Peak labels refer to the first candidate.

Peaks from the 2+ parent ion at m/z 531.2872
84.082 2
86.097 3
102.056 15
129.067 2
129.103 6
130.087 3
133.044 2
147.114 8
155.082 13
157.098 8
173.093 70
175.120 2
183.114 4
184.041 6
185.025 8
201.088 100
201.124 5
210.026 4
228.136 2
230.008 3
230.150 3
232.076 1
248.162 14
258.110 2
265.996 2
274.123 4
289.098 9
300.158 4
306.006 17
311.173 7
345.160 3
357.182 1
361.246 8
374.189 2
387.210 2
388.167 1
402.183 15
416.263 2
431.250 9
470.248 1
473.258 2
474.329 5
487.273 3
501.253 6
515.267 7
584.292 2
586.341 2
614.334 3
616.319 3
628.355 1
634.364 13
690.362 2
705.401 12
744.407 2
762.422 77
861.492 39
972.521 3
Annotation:
  84.082 imm K-NH3
  86.097 imm L/I
  102.056 imm E
  129.067 internal GA
  129.103 y1-H2O
  130.087 y1-NH3
  133.044 imm C(cam)
  147.114 y1
  157.098 internal VG
  173.093 a2
  201.088 b2
  228.136 internal VGA
  230.150 y2-H2O
  232.076 internal AC[+57.0215]
  248.162 y2
  274.123 internal C[+57.0215]L
  289.098 internal GAC[+57.0215]
  300.158 b3
  345.160 internal AC[+57.0215]L
  357.182 b4
  361.246 y3
  387.210 internal C[+57.0215]LI
  388.167 internal VGAC[+57.0215]
  402.183 internal GAC[+57.0215]L
  431.250 y8^2+
  474.329 y4
  634.364 y5
  705.401 y6
  744.407 y7-H2O
  762.422 y7
  861.492 y8
  972.521 y9-H2O
ID: AEVGAC[+57.0215]LITK (99%)
Formula: C45H80N12O15S
Calculated monoisotopic mass: 1060.5587 Da
Intensity explained: 80%
Bond coverage: 8 of 9
Observed mass: 1060.560 Da
Residues the ladder does not order: A1-E2

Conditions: The protease used was trypsin. These spectra were measured on Q Exactive.